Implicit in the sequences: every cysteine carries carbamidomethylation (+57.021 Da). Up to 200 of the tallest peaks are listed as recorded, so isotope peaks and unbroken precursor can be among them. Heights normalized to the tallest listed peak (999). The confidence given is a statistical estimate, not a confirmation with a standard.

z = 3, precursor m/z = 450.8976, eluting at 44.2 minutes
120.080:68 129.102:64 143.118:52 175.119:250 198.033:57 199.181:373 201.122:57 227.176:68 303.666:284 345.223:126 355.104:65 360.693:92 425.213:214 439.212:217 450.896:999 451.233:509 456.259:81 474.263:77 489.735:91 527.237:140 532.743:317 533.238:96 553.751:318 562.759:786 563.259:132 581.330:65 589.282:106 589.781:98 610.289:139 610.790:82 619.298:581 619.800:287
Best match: LIAPIAMEEGLR, carrying a calcium ion in place of two protons (+37.947 Da) at an undetermined site, fairly high
Peak annotations: 175.119 -> y1 +R, 345.223 -> y3 +GL, 474.263 -> y4 +E, 527.237 -> y9 2+, 562.759 -> y10 2+ +A, 619.298 -> y11 2+ +I, 227.176 -> b2 +LI, 456.259 -> y4-H2O, 553.751 -> y10-H2O 2+, 610.289 -> y11-H2O 2+, 199.181 -> a2, 450.896 -> prec 3+, 451.233 -> prec 3+ M+1, 563.259 -> y10 2+ M+1, 610.790 -> y11-H2O 2+ M+1, 619.800 -> y11 2+ M+1

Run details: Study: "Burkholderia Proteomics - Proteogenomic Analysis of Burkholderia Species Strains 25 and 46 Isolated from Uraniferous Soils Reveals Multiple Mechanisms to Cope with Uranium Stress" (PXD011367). This one is from Burkholderia sp. H5.7(2011). Conditions of this sample: strain: SRS-46; genome: SAMN08567954; material: cells; treatment: untreated (no uranium); dose: 0 µM uranium; time: 1 day; medium: 4 M medium with 0.04% yeast extract. Protease used: trypsin. The spectra were recorded on Q Exactive.